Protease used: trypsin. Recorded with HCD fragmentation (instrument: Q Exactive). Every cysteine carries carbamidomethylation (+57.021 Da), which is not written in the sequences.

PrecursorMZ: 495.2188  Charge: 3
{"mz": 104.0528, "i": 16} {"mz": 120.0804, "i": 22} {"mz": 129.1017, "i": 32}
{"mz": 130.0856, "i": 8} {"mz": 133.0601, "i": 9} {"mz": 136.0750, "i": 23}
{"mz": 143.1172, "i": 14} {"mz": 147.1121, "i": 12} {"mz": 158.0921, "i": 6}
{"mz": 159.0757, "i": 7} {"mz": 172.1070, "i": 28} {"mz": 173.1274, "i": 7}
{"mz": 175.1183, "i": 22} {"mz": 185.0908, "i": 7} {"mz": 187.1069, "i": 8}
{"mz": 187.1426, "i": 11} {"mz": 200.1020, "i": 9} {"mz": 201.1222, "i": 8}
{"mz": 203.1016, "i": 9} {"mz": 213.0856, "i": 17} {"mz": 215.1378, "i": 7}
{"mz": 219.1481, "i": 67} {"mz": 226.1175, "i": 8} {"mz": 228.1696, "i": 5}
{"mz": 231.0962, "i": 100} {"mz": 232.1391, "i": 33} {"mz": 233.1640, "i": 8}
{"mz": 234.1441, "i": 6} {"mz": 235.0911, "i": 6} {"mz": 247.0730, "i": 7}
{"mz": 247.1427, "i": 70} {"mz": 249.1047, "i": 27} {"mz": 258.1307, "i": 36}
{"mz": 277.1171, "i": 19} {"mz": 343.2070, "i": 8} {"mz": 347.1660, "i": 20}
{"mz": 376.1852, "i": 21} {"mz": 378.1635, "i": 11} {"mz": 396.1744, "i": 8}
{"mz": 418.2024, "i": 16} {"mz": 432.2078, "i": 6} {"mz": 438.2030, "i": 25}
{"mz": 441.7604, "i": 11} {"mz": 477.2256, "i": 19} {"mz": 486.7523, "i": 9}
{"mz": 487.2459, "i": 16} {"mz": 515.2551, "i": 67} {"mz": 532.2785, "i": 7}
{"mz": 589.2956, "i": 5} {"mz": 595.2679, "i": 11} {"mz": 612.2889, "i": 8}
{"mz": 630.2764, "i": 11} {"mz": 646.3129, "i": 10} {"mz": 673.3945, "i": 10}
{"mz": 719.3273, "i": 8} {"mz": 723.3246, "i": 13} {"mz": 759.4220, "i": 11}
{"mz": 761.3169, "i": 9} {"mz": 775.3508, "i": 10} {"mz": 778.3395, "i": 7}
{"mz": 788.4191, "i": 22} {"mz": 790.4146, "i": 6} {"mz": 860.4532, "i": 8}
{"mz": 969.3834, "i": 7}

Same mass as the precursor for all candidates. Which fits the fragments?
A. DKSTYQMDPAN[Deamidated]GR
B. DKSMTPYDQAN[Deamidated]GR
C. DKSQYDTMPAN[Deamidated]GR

A; DKSTYQMDPAN[Deamidated]GR. Totals of matched b and y ions: 12 for A, 4 for B and 7 for C.

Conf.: secure
Fragment matches: y1+ at 175.1183; y2+ at 232.1391; y3+ at 347.1660; y4+ at 418.2024; y5+ at 515.2551; y5++ at 258.1307; y6+ at 630.2764; y7+ at 761.3169; b4+ at 432.2078; b5+ at 595.2679; b6+ at 723.3246; b8+ at 969.3834; y1-NH3+ at 158.0921; b2-H2O+ at 226.1175; M immonium at 104.0528; Y immonium at 136.0750